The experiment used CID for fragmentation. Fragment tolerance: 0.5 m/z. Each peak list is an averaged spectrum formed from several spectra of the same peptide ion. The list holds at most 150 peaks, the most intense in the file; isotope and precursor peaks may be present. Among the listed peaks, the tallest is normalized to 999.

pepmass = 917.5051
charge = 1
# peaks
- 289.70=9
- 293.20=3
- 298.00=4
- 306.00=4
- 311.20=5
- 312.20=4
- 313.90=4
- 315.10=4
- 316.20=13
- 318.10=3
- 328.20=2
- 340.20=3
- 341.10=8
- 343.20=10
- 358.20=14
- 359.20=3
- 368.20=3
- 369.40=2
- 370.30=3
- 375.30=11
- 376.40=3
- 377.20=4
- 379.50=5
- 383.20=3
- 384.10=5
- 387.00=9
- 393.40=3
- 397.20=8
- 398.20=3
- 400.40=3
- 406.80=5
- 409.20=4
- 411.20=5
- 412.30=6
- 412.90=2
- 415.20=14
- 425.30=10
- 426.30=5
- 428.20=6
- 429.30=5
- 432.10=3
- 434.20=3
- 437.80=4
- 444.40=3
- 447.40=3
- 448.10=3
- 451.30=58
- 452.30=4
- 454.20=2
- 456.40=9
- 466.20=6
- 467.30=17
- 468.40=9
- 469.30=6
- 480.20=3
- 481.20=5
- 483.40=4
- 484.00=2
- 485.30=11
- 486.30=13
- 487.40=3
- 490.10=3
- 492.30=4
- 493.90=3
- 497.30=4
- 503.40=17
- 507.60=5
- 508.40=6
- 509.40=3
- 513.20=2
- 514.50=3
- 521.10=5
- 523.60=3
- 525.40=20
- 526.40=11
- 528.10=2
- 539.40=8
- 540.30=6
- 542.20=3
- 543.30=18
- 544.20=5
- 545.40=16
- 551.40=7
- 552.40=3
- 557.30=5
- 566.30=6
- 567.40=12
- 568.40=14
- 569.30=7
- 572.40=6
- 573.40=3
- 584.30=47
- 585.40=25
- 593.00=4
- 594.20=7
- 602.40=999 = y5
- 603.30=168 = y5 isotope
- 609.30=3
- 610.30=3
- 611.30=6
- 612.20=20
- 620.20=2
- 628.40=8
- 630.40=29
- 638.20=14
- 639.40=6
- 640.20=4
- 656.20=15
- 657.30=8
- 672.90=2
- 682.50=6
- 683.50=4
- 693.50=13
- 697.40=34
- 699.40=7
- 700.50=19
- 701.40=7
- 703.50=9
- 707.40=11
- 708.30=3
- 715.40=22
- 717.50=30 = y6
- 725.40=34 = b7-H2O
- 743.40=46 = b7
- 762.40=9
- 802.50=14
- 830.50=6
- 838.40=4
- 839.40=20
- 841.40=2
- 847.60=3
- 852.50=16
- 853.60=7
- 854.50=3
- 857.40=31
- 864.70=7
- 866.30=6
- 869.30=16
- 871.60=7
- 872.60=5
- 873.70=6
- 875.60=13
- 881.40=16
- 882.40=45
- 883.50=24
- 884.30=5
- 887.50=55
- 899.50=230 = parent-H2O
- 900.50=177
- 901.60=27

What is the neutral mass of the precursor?
Taking the proton mass 1.00728 off the m/z and then multiplying by 1 gives 916.498 Da.

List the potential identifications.
  SIDVQISR: confident

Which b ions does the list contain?
b7.

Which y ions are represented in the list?
y5 and y6.

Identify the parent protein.
DNA-binding dual transcriptional regulator OmpR (ompR, P0AA16), residues 200 to 207.